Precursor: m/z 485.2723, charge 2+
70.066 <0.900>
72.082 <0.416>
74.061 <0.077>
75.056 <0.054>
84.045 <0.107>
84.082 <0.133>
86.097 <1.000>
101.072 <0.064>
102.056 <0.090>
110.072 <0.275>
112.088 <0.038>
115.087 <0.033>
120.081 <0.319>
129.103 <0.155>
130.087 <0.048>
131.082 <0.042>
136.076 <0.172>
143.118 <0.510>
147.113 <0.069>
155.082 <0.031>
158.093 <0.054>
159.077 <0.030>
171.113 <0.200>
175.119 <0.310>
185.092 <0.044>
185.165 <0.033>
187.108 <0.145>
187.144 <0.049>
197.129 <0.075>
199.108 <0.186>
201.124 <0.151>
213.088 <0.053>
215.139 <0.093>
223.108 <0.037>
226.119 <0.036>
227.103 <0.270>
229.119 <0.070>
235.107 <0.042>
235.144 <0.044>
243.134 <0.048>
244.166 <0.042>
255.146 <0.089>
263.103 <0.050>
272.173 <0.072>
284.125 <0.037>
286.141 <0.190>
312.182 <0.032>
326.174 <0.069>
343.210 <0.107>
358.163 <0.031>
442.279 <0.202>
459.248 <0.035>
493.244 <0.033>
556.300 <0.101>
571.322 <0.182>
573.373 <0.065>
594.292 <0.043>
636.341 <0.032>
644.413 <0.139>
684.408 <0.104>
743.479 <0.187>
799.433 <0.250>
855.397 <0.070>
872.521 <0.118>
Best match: GIDLEVAPR
Estimated confidence: 0.99
Lower-ranked matches: none
Modified residues: none | Calculated mass: 968.5291 Da | Mass error: +1.0 ppm | Explained intensity: 59% | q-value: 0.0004 | Protein: Glutamine transport ATP-binding protein GlnQ (glnQ5, A0ABY3YZP6) | Protein's organism: Streptomyces rimosus | Precursor neutral mass: 968.530 Da | Order not fixed by the main ion series: G1-I2
Interpreted peaks: y1 175.119 | y2 272.173 | y3 343.210 | y4 442.279 | y5 571.322 | y6 684.408 | y7 799.433 | b2 171.113 | b3 286.141 | y1-NH3 158.093 | y2-NH3 255.146 | a2 143.118 | int ID-CO 201.124 | int LE-CO 215.139 | int ID 229.119 | int LE 243.134 | int DLE 358.163 | imm. P 70.066 | imm. V 72.082 | imm. E-H2O 84.045 | imm. L/I 86.097 | imm. E 102.056 | imm. R-NH3 112.088

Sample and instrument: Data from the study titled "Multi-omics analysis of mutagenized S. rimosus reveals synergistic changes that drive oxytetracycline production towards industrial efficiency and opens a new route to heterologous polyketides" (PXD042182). The sample material stems from Streptomyces rimosus subsp. rimosus. Recorded for this sample: material: cells. Digest: trypsin. The peptides were measured on Q Exactive HF. Charge deconvolution was applied to those fragments whose charge was readable.